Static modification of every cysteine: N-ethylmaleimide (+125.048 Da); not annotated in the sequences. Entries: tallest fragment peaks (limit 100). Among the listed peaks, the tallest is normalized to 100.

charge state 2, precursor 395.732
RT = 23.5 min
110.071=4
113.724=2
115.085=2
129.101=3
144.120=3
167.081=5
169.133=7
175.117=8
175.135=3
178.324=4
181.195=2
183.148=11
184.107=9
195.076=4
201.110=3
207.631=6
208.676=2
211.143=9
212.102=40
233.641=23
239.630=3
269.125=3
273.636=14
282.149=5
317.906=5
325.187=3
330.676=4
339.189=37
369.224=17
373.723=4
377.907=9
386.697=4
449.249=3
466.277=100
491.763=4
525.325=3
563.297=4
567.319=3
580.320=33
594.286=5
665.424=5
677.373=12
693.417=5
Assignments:
mz,ion
175.117,y1 +R
369.224,y3 +PP
466.277,y4 +P
233.641,y4++
580.320,y5 +N
677.373,y6 +P
339.189,y6++
211.143,b2 +LP
325.187,b3 +N
449.249,y4-NH3
563.297,y5-NH3
282.149,y5-NH3++
330.676,y6-NH3++
183.148,a2
184.107,int(PN-CO)
212.102,int(PN)
Rank 1: LPNPPPR - very strong
Bonds covered: 5 of 6
Residues the ladder does not order: none

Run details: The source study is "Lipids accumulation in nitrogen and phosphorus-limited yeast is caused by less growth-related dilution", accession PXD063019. The study covers Yarrowia lipolytica and Rhodotorula toruloides. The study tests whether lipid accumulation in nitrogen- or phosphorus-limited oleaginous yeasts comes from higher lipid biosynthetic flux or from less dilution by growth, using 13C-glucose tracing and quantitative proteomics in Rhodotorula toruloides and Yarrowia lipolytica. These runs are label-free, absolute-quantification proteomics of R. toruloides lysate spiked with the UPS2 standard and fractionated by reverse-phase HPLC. The sample: strain: IFO0880; material: cells; method: label-free data-dependent acquisition, Orbitrap Fusion Lumos. Peptides were generated by digestion with trypsin. Fragmentation: HCD.